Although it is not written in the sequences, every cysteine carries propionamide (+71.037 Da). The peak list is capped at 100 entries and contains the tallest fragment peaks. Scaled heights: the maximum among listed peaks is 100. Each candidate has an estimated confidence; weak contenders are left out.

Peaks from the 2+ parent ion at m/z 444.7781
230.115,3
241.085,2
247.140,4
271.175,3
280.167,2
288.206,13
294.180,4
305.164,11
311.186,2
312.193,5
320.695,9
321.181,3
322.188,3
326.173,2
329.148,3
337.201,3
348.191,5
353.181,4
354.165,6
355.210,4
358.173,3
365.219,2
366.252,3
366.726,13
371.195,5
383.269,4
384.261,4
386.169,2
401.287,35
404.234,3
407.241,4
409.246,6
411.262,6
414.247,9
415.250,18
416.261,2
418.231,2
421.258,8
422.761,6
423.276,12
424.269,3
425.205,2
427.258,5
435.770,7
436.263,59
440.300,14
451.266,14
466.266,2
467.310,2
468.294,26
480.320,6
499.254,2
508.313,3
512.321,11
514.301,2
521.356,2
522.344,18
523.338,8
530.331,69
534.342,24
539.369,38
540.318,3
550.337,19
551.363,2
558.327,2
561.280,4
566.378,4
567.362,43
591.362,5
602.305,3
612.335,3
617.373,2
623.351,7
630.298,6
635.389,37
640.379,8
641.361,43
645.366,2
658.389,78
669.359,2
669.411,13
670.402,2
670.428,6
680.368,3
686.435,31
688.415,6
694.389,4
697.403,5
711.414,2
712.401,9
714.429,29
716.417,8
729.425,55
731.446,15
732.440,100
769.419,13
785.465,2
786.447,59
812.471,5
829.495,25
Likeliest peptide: RPTLVFR (99%)
Modifications: none; Formula: C41H69N13O9; Calculated mass: 887.5341 Da; Precursor mass error: +8.5 ppm; Bond coverage: 6 of 6; Protein: 4-aminobutyrate aminotransferase, mitochondrial (ABAT, P80404); Protein positions: 475-481; Species: Homo sapiens; Neutral mass: 887.542 Da; Specificity: one end was not made by the enzyme
Peak assignments:
294.180	internal PTL-H2O
305.164	y2-NH3
312.193	internal PTL
322.188	y2
337.201	b3-H2O
355.210	b3
366.726	y6++
404.234	y3-NH3
411.262	internal PTLV
421.258	y3
435.770	prec-H2O++
436.263	prec-NH3++
440.300	a4
451.266	b4-NH3
468.294	b4
534.342	y4
539.369	a5
550.337	b5-NH3
558.327	internal PTLVF
567.362	b5
617.373	y5-H2O
635.389	y5
686.435	a6
697.403	b6-NH3
714.429	b6
732.440	y6

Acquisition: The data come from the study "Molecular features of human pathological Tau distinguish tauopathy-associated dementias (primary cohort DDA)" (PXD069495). The origin of the sample is Homo sapiens. The sample: material: cerebral cortex; clinical group: chronic traumatic encephalopathy; extract: sarkosyl-insoluble fraction. Enzyme used for proteolysis: trypsin. MS/MS acquired on timsTOF Pro.